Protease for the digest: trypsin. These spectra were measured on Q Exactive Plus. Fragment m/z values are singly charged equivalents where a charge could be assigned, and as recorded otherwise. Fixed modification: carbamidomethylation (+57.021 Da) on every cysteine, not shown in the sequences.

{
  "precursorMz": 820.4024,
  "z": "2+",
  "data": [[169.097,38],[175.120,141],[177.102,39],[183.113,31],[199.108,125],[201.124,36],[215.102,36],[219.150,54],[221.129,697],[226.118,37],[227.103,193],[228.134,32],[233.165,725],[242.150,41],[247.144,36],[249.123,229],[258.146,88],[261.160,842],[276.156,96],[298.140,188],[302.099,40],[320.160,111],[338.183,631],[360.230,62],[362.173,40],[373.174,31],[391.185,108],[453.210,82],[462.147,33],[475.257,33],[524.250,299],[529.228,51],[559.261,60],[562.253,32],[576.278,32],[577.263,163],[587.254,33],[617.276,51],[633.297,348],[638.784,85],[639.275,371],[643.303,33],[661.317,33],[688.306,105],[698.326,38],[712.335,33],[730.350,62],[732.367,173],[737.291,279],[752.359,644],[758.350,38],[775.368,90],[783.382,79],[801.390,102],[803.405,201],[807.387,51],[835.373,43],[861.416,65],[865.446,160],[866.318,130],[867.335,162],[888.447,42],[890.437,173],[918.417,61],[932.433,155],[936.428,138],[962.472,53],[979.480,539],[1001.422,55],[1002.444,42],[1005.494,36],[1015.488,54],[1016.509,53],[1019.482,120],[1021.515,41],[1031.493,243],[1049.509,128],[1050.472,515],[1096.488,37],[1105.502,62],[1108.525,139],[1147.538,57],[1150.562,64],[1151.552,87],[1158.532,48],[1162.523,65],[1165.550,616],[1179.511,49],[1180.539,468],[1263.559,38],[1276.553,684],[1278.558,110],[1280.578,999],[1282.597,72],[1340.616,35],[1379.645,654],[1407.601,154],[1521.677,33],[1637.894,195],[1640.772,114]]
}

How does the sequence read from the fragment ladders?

In neutral form, the 2+ precursor at m/z 820.4024 has a mass of 1638.790 Da.

Beginning at water plus a proton (19.018), read the y ions from the C-terminus:
y1 175.120: +156.102 = R
y2 338.183: +163.063 = Y
y3 453.210: +115.027 = D
y4 524.250: +71.040 = A
y5 639.275: +115.025 = D
y6 752.359: +113.084 = L/I
y7 865.446: +113.087 = L/I
y8 979.480: +114.034 = N
y9 1108.525: +129.045 = E
y10 1165.550: +57.025 = G
y11 1280.578: +115.028 = D
y12 1379.645: +99.067 = V
From: last y ion; to: whole peptide (MH+); difference: 260.15 = maybe F + L/I; order not shown

From the N-terminus, the b series, with one proton (1.007) as its origin:
b2 261.160: +260.153 = maybe F + L/I; order not shown
b3 360.230: +99.070 = V
b4 475.257: +115.027 = D
b? 661.317: +186.060 = maybe W, or A + D, or E + G; order not shown
b? 775.368: +114.051 = N
b? 888.447: +113.079 = L/I

Putting the steps together: [gap 260.153]VDGENLLDADYR. This is not a full sequence. L = Leu or Ile.

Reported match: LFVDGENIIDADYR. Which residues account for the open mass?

LF weighs 260.152, for the gap of 260.153.
Peptide mass: 1638.789 Da (calculated).

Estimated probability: 0.99
Fragment matches: 175.120 = y1, 215.102 = int. VD, 219.150 = int. FV-CO, 228.134 = int. NI, 233.165 = a2, 247.144 = int. FV, 261.160 = b2, 302.099 = int. DGE, 338.183 = y2, 360.230 = b3, 362.173 = int. FVD, 453.210 = y3, 475.257 = b4, 524.250 = y4, 639.275 = y5, 661.317 = b6, 752.359 = y6, 775.368 = b7, 865.446 = y7, 888.447 = b8, 979.480 = y8, 1108.525 = y9, 1147.538 = y10-H2O, 1165.550 = y10, 1263.559 = y11-NH3, 1280.578 = y11, 1379.645 = y12